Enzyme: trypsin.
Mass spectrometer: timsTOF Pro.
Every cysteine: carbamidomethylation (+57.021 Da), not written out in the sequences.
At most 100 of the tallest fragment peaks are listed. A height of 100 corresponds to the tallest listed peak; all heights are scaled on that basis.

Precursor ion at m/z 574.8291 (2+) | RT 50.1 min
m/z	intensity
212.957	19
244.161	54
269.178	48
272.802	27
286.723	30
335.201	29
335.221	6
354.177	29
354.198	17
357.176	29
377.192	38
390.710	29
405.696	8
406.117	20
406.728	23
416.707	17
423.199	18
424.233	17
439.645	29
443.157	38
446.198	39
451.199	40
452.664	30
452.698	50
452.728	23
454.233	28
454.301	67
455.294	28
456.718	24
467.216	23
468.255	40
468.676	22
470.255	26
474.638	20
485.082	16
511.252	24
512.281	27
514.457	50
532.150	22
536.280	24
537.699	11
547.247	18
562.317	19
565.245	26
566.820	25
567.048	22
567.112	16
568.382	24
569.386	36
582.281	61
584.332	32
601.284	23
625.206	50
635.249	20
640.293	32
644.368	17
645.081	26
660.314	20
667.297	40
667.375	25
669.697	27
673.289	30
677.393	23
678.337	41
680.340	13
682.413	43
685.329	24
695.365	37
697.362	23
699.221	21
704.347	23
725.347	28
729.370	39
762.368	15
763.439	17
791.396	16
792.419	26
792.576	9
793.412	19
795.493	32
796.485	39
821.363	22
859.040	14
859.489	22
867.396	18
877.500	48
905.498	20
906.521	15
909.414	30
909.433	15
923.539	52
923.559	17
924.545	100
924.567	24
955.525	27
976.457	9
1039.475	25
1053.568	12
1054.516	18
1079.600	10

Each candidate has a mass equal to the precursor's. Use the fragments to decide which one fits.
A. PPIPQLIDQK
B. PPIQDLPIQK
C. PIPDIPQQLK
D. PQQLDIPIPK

D. Match counts for b and y ions: 0 for A, 0 for B, 0 for C and 10 for D.

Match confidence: 99%
What each peak is: y2 (244.161) | y4 (454.301) | y6 (682.413) | y7 (795.493) | y8 (923.559) | b3 (354.177) | b5 (582.281) | b6 (695.365) | b7 (792.419) | b8 (905.498) | y8-NH3 (906.521) | b6-NH3 (678.337) | a6 (667.375)